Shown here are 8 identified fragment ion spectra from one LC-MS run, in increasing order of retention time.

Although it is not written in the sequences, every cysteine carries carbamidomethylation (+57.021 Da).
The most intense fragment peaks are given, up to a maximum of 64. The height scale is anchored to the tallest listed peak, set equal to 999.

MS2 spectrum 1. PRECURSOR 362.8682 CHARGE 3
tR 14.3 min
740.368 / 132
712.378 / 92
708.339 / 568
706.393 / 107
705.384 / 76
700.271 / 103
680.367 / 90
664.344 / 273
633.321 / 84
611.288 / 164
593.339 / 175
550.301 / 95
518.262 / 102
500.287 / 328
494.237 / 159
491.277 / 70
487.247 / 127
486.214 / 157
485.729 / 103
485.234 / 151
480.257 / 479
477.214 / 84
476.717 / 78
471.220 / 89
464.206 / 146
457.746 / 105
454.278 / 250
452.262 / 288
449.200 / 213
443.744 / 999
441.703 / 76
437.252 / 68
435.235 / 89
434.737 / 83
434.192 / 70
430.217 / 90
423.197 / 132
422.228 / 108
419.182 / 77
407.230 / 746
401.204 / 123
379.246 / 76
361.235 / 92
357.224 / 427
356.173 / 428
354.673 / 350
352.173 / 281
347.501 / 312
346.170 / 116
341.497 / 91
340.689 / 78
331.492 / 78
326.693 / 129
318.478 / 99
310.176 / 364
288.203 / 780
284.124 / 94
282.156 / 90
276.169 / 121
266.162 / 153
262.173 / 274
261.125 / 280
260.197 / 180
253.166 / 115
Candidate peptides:
* SLRPPEPYK (99%)
Elemental formula: C50H79N13O14; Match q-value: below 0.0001
Fragment annotation: b5++ (276.17) | y2 (310.18) | b6++ (340.69) | b3 (357.22) | y3 (407.23) | y7-H2O++ (434.74) | y7-NH3++ (435.24) | b4-NH3 (437.25) | y7++ (443.74) | b4 (454.28) | internal-RPPE (480.26) | y8-H2O++ (491.28) | y8++ (500.29) | y4-H2O (518.26) | y5 (633.32) | b6 (680.37)

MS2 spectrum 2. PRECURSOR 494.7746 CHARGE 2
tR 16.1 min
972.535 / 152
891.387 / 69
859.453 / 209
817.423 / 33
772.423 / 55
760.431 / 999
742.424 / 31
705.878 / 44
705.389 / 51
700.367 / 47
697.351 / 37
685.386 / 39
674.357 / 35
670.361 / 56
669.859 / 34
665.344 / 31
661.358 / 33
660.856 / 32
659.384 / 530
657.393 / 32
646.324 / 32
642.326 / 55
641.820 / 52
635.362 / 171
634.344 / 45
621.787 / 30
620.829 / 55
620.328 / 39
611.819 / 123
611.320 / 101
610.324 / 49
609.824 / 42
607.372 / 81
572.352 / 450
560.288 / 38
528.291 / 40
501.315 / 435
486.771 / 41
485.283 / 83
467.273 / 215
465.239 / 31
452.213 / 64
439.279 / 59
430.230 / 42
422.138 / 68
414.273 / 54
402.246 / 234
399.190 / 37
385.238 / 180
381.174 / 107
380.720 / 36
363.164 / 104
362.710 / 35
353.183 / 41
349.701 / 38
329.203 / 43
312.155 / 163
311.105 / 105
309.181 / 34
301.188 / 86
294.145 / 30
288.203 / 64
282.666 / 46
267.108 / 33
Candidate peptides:
* EVTSAVNLR (99%)
Elemental formula: C41H73N13O15; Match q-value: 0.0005
Fragment annotation: y2 (288.20) | b3-H2O (312.16) | y7++ (380.72) | b4-H2O (399.19) | y3 (402.25) | y4 (501.32) | y5 (572.35) | y6 (659.38) | y7-H2O (742.42) | y7 (760.43)
Further peaks fit a co-eluting peptide: AQYM[Oxidation]ISDDKIGPK (3+, m/z 494.58): y3 (301.19) | b3 (363.16) | y4 (414.27) | y6 (657.39) | y7 (772.42) | y8 (859.45) | y9 (972.54)

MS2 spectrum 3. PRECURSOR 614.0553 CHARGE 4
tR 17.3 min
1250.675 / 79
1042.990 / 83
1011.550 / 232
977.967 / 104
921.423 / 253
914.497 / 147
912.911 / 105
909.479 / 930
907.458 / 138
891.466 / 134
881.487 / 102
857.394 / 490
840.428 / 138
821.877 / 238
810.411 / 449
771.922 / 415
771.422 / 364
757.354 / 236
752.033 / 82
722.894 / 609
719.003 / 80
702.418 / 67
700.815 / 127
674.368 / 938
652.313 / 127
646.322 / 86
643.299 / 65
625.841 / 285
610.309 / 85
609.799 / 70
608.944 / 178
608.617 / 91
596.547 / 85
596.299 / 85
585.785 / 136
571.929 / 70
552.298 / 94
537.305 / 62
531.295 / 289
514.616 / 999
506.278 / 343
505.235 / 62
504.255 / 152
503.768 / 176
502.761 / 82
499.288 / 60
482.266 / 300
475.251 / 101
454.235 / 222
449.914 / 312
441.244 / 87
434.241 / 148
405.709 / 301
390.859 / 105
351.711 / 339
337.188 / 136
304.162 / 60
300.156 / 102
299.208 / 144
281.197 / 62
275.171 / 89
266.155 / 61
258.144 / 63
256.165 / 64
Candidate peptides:
* AKVAELQAELDDSRGAASHAEER (99%)
Elemental formula: C100H165N33O39; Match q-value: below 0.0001
Fragment annotation: b3-H2O (281.20) | b3 (299.21) | internal-VAE (300.16) | y2 (304.16) | y11+++ (390.86) | b5-NH3 (482.27) | b5 (499.29) | y14+++ (505.24) | y16+++ (571.93) | y11++ (585.79) | y22++++ (596.30) | y22++++ 13C (596.55) | p-NH3++++ (609.80) | y12++ (643.30) | y18+++ (652.31) | y13++ (700.82) | y20+++ (719.00) | y21+++ (752.03) | y14++ (757.35) | y15++ (821.88) | y16++ (857.39) | y17-NH3++ (912.91) | y17++ (921.42) | y18++ (977.97)
Further peaks fit a co-eluting peptide: KHASLTGDVPPPPAAPPDVKAEQK (4+, m/z 613.33): y2 (275.17) | y4 (475.25) | y6 (702.42) | b8 (810.41) | b9 (909.48) | y8 (914.50) | y9 (1011.55) | y12 (1250.68)

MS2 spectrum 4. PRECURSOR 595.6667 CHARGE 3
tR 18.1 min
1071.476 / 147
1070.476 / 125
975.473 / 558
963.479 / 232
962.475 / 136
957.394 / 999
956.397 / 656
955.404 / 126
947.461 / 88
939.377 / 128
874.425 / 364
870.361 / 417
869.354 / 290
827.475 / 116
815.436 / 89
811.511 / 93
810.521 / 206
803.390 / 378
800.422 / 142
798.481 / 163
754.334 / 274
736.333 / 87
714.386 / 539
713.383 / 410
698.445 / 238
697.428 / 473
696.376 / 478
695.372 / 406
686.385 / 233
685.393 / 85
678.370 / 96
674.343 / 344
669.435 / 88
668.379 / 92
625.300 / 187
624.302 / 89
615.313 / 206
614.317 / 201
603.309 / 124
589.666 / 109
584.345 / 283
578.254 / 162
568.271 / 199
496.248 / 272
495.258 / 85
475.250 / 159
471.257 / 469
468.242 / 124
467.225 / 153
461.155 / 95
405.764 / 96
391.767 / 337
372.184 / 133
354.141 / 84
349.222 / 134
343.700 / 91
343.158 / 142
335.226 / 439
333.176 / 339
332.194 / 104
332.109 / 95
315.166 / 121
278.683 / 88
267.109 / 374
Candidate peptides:
* RKDALLITAEAQAQEK (99%)
Elemental formula: C76H133N23O26; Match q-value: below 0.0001
Fragment annotation: internal-KDA (315.17) | b6++ (349.22) | b7++ (405.76) | y4 (475.25) | b5 (584.35) | p-H2O+++ (589.67) | y5 (603.31) | a6 (669.44) | y6 (674.34) | b6 (697.43) | y7 (803.39) | b7 (810.52) | y8 (874.43) | y9 (975.47)
Further peaks fit a co-eluting peptide: ELKDAGVLSDEEYNAK (3+, m/z 594.29): y3 (332.19) | y4 (495.26) | b6 (614.32) | y5 (624.30) | b7 (713.38) | y8 (955.40)

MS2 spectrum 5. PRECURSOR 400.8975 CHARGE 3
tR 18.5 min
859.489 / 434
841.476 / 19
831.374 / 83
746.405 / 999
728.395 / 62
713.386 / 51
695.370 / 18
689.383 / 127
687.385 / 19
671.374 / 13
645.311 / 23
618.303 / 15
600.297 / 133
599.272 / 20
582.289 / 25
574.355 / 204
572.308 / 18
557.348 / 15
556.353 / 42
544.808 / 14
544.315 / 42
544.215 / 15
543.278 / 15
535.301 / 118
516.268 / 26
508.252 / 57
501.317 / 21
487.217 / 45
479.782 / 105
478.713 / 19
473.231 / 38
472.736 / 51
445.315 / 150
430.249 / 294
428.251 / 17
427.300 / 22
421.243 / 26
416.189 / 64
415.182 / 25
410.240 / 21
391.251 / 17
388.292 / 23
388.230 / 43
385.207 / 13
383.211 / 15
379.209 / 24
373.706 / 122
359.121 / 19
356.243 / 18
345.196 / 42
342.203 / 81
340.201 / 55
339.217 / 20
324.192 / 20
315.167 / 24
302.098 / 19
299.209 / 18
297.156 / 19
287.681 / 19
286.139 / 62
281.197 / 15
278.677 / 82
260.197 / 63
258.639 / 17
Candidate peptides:
* LEVLGDEGKLK (99%)
Elemental formula: C53H93N13O18; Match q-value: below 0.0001
Fragment annotation: y2 (260.20) | y5-H2O++ (278.68) | internal-LGD (286.14) | y5++ (287.68) | internal-EGK-H2O (297.16) | internal-GKL (299.21) | internal-GDE (302.10) | internal-EGK (315.17) | b3-H2O (324.19) | b3 (342.20) | y6++ (345.20) | internal-GDEG (359.12) | y7++ (373.71) | internal-VLGD (385.21) | y3 (388.29) | internal-LGDE (415.18) | y8-H2O++ (421.24) | y4-H2O (427.30) | internal-EGKL (428.25) | y8++ (430.25) | y4 (445.32) | y9++ (479.78) | y10-H2O++ (535.30) | y5 (574.36) | y6-H2O (671.37) | y6 (689.38) | y7-H2O (728.40) | y7 (746.41) | y8-H2O (841.48) | y8 (859.49)
Further peaks fit a co-eluting peptide: ALALGEEHGFR (3+, m/z 400.54): y3 (379.21) | y4 (516.27) | y5 (645.31) | y7 (831.37)

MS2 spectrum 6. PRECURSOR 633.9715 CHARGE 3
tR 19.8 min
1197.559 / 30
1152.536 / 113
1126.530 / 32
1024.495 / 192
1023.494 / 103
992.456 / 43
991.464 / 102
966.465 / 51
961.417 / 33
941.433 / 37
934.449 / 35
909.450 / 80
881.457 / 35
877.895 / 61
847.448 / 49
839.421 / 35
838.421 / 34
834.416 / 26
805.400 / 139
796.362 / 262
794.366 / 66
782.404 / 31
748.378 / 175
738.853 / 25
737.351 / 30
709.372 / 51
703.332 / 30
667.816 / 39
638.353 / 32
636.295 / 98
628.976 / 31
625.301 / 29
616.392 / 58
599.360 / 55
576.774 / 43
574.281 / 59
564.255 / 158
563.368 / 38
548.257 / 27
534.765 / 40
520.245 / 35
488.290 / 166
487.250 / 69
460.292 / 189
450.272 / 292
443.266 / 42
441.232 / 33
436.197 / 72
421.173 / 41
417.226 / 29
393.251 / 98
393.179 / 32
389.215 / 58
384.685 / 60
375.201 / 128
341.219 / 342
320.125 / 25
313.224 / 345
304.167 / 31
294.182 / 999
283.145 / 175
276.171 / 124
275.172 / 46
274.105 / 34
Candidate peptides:
* YSREPYLGEGLAQTCR (90%)
Elemental formula: C81H126N24O27S; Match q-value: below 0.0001
Fragment annotation: y3 (436.20) | b9++ (548.26) | y4 (564.26) | b10++ (576.77) | y11-H2O++ (625.30) | y13-NH3++ (738.85) | y6 (748.38) | b6 (796.36) | y7 (805.40) | a7 (881.46) | b7 (909.45) | y8 (934.45) | b8 (966.47) | y9 (991.46) | b10 (1152.54)
Further peaks fit a co-eluting peptide: FYDAAHAGQFGYSPDAGK (3+, m/z 634.62): y3 (275.17) | y5 (487.25) | y6 (574.28) | y7 (737.35) | y8 (794.37) | y9 (941.43) | b9 (961.42) | y12 (1197.56)

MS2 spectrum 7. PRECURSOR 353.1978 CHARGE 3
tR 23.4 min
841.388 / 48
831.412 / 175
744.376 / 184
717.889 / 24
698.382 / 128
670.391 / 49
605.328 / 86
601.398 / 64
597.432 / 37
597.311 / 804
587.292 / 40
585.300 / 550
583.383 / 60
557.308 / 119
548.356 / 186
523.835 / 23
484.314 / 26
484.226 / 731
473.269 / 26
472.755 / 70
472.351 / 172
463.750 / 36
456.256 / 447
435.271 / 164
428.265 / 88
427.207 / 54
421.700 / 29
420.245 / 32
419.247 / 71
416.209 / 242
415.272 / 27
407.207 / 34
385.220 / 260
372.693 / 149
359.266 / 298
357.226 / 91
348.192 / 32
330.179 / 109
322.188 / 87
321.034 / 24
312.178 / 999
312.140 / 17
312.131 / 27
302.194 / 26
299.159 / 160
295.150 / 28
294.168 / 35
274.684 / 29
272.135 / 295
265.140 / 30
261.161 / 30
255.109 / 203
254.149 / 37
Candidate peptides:
* ILSFLGDHR (99%)
Elemental formula: C48H76N14O13; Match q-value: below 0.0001
Fragment annotation: internal-FL (261.16) | y2-H2O (294.17) | y2-NH3 (295.15) | y5++ (299.16) | y2 (312.18) | internal-LSF-H2O (330.18) | internal-LSF (348.19) | y6++ (372.69) | y7-H2O++ (407.21) | y7++ (416.21) | y3 (427.21) | y8-H2O++ (463.75) | y8++ (472.76) | y4 (484.23) | y5 (597.31) | y6 (744.38) | y7 (831.41)
Further peaks fit a co-eluting peptide: DRIAELLVK (3+, m/z 352.89): b2 (272.14) | y3 (359.27) | b3 (385.22) | b4 (456.26) | y4 (472.35) | b5 (585.30) | b6 (698.38)

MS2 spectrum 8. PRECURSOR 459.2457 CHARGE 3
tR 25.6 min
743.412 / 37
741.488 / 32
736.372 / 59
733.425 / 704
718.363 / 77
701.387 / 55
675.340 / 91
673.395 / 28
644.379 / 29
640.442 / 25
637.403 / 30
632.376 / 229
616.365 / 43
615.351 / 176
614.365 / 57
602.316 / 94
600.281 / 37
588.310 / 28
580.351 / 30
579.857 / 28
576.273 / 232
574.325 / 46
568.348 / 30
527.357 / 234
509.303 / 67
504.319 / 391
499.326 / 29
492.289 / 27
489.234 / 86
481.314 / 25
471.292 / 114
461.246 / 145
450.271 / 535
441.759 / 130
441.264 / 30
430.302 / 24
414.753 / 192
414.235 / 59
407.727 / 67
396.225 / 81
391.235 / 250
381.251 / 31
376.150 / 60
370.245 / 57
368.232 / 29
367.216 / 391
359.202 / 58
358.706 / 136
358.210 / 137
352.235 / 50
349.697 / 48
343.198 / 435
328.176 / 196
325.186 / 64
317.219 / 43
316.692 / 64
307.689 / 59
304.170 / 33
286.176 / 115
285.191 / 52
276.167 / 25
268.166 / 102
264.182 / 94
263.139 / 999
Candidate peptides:
* LPYDLVVDGQTR (90%)
Elemental formula: C61H98N16O20; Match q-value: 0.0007
Fragment annotation: y2 (276.17) | y4 (461.25) | b4 (489.23) | a5 (574.33) | y5 (576.27) | b5 (602.32) | a6 (673.40) | y6 (675.34) | b6 (701.39)
Further peaks fit a co-eluting peptide: AQQHGITIPLGLK (3+, m/z 459.27): y3 (317.22) | y4 (430.30) | y5 (527.36) | y6 (640.44) | b7 (736.37) | y7 (741.49)

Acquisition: Species: Myxococcus xanthus DK 1622. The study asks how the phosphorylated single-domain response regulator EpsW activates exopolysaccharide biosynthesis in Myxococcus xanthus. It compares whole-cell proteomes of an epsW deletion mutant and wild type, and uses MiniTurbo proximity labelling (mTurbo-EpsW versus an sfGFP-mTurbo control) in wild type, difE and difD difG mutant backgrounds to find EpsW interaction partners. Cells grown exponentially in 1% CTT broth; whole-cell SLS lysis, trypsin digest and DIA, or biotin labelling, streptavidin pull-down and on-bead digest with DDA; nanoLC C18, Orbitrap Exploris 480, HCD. Recorded for this sample: strain: DK1622 background; material: cells. For digestion, trypsin was used. Which instrument and fragmentation? Orbitrap Exploris 480 and HCD.